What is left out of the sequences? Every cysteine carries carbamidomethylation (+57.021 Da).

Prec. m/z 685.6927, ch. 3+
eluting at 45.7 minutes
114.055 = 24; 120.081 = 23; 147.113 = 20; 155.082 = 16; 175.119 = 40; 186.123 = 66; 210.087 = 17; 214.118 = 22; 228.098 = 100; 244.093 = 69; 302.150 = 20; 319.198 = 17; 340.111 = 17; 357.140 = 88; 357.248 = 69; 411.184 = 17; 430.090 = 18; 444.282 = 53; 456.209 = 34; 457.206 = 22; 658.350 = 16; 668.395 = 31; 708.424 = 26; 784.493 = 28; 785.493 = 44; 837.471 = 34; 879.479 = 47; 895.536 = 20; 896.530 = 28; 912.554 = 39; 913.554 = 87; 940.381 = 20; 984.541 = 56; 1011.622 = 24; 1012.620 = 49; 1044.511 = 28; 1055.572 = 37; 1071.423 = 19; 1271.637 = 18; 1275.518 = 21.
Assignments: y1 +R (175.119); y5 (668.395); y9 (1044.511); y11 +NL (1271.637); b2 +NV (214.118); a2 (186.123)
Proposed peptide: NVTGILWNLSSSDHLKDR
Probability correct: 90%
PTMs: none
Molecular formula: C89H143N27O29
Calculated monoisotopic mass: 2054.0545 Da
Precursor error: +0.9 ppm
Species: Bos taurus
Observed mass: 2054.056 Da

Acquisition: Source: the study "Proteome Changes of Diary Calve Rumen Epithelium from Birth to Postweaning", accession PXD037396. The sample was taken from Bos taurus. Recorded for this sample: strain: Holstein; material: rumen epithelium. Proteins were proteolysed with trypsin. Note that the data were acquired on Q Exactive HF with HCD fragmentation.